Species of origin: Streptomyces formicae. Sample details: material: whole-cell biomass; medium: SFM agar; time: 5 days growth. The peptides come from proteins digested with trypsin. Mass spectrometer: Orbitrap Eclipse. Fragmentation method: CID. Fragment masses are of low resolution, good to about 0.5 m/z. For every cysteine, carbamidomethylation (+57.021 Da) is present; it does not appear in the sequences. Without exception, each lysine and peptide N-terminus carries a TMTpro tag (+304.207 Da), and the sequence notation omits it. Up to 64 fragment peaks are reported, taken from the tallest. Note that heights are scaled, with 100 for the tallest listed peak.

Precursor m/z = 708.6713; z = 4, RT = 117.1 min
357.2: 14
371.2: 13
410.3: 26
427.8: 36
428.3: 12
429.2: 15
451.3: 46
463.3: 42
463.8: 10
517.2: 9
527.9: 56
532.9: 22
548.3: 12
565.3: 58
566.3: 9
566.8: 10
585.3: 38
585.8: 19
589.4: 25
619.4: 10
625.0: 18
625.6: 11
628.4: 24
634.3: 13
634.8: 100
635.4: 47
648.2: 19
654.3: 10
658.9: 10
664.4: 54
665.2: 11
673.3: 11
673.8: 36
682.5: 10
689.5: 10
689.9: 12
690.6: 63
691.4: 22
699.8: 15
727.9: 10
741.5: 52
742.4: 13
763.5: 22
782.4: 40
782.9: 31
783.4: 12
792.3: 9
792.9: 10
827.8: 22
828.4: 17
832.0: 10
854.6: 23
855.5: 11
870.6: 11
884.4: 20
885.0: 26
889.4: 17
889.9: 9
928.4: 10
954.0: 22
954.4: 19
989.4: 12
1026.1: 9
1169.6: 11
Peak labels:
451.3	y1+
527.9	b7++
532.9	y7++
548.3	y2-NH3+
565.3	y2+
566.3	y2+ 13C
589.4	y8++
625.0	y9++
628.4	b3+
664.4	y3+
689.9	y10++
690.6	b10-H2O++
727.9	b11++
741.5	b4+
742.4	b4+ 13C
763.5	y4+
782.4	y12++
792.9	b12++
828.4	b13++
832.0	y13++
854.6	b5+
855.5	b5+ 13C
885.0	b14++
889.4	y14++
954.0	y15++
989.4	y16++
1169.6	b8+
What it could be:
#1 PLLIIAEDVEGEALSTLVVNK (prob. 99%)
Modifications: only the fixed ones; Calculated monoisotopic mass: 2830.6553 Da; Mass error: +0.3 ppm; Matched intensity: 49%; Cleavages seen: 15 of 20; Observed mass: 2830.656 Da; Residues whose order the peaks leave open: P1-L3, E10-G11, S15-L17